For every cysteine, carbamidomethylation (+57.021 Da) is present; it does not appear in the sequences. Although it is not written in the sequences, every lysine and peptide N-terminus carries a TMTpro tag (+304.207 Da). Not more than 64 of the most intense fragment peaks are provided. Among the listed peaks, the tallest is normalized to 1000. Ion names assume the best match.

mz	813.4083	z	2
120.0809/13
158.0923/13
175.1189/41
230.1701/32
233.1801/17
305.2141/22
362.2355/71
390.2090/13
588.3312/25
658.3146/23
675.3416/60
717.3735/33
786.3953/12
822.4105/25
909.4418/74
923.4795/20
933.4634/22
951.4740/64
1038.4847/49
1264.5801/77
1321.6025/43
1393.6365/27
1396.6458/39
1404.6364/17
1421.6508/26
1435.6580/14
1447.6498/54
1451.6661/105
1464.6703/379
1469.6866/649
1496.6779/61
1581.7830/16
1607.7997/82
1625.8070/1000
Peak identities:
precursor	1625.8070
y12	1264.5801
y9	909.4418
b1	362.2355
b6	951.4740
y7	675.3416
y10	1038.4847
y1	175.1189
b4	717.3735
b3	588.3312
y8	822.4105
y7-17	658.3146
b6-18	933.4634
cleaved tag	305.2141
a6	923.4795
y4	390.2090
imm. F	120.0809
y1-17	158.0923
b5-18	786.3953
Peptide: GPEESFPTSSGAR
Confidence: 99%
Modifications: only the fixed ones | Formula: C63[13C]7H109N17[15N]2O25 | Precursor error: +0.2 ppm | Cleavages seen: 7 of 12 | Source protein: Microtubule-associated protein (MAP4, A0A9F5IVT9) | Organism: Python bivittatus | Order not fixed by the main ion series: P2-E3, P7-S9, S10-A12

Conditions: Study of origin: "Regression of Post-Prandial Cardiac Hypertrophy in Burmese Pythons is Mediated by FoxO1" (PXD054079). This one is from Python bivittatus. Sample conditions: material: heart ventricle tissue; mixed: pooled feeding timepoints (TMT multiplex). Peptides were produced with trypsin as the protease. The spectra were recorded on Q Exactive HF-X. Fragment m/z values are singly charged equivalents where a charge could be assigned, and as recorded otherwise.